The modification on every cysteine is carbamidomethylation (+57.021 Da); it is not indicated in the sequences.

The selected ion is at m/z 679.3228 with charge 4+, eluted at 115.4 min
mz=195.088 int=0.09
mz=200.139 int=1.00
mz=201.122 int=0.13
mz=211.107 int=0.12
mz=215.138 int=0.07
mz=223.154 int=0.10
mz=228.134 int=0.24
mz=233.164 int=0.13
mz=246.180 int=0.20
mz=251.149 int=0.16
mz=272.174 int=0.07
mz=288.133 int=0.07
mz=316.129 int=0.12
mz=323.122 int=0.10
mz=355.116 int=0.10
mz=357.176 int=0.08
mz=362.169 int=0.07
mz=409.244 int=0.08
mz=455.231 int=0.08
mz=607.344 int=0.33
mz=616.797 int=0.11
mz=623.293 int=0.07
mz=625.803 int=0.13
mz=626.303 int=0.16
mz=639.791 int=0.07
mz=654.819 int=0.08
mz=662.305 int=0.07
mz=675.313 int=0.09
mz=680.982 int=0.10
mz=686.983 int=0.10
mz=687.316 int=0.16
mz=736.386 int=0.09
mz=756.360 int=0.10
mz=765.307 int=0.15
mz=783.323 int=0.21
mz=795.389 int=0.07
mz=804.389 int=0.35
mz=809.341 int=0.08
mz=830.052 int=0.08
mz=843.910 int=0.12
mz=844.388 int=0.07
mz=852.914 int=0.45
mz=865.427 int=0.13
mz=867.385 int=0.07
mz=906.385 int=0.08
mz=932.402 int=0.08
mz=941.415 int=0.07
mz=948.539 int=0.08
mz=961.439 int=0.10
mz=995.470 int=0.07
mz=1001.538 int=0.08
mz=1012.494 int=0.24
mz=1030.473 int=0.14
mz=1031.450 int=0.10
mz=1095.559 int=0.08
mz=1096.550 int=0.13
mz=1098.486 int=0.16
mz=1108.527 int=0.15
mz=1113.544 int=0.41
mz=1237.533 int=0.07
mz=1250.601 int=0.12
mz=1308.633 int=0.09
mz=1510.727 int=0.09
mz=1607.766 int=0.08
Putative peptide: NLEWLHGCPPPYHTFEEPTYVK (confidence 0.99)
Elemental formula: C127H176N30O35S | Error: -0.5 ppm | Matched intensity: 65% | Backbone bonds with an ion: 15 of 21 | Neutral mass: 2713.262 Da | Order not fixed by the main ion series: N1-L2, W4-L5, G7-C8, P11-Y12, P18-T19, V21-K22
Annotated peaks:
mz=195.088 int=0.09 internal HG
mz=200.139 int=1.00 a2
mz=201.122 int=0.13 unassigned
mz=211.107 int=0.12 b2-NH3
mz=215.138 int=0.07 unassigned
mz=223.154 int=0.10 internal LH-CO
mz=228.134 int=0.24 b2
mz=233.164 int=0.13 unassigned
mz=246.180 int=0.20 y2
mz=251.149 int=0.16 internal LH
mz=272.174 int=0.07 unassigned
mz=288.133 int=0.07 internal EW-CO
mz=316.129 int=0.12 internal EW
mz=323.122 int=0.10 unassigned
mz=355.116 int=0.10 internal HGC
mz=357.176 int=0.08 b3
mz=362.169 int=0.07 internal PTY
mz=409.244 int=0.08 y3
mz=455.231 int=0.08 internal PPPY
mz=607.344 int=0.33 y5
mz=616.797 int=0.11 y10-H2O(2+)
mz=623.293 int=0.07 unassigned
mz=625.803 int=0.13 y10(2+)
mz=626.303 int=0.16 y10(2+) iso1
mz=639.791 int=0.07 unassigned
mz=654.819 int=0.08 unassigned
mz=662.305 int=0.07 unassigned
mz=675.313 int=0.09 unassigned
mz=680.982 int=0.10 unassigned
mz=686.983 int=0.10 y17(3+)
mz=687.316 int=0.16 y17(3+) iso1
mz=736.386 int=0.09 y6
mz=756.360 int=0.10 unassigned
mz=765.307 int=0.15 unassigned
mz=783.323 int=0.21 unassigned
mz=795.389 int=0.07 y13-H2O(2+)
mz=804.389 int=0.35 y13(2+)
mz=809.341 int=0.08 unassigned
mz=830.052 int=0.08 unassigned
mz=843.910 int=0.12 y14-H2O(2+)
mz=844.388 int=0.07 unassigned
mz=852.914 int=0.45 y14(2+)
mz=865.427 int=0.13 y7
mz=867.385 int=0.07 unassigned
mz=906.385 int=0.08 unassigned
mz=932.402 int=0.08 unassigned
mz=941.415 int=0.07 unassigned
mz=948.539 int=0.08 unassigned
mz=961.439 int=0.10 y16(2+)
mz=995.470 int=0.07 y8-NH3
mz=1001.538 int=0.08 unassigned
mz=1012.494 int=0.24 y8
mz=1030.473 int=0.14 unassigned
mz=1031.450 int=0.10 unassigned
mz=1095.559 int=0.08 unassigned
mz=1096.550 int=0.13 unassigned
mz=1098.486 int=0.16 unassigned
mz=1108.527 int=0.15 unassigned
mz=1113.544 int=0.41 y9
mz=1237.533 int=0.07 unassigned
mz=1250.601 int=0.12 y10
mz=1308.633 int=0.09 unassigned
mz=1510.727 int=0.09 y12
mz=1607.766 int=0.08 y13

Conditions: The sample was taken from Mus musculus. Recorded for this sample: genotype: wild type. Proteolysis was carried out with trypsin. Spectra were acquired by HCD fragmentation; the instrument was Q Exactive Plus.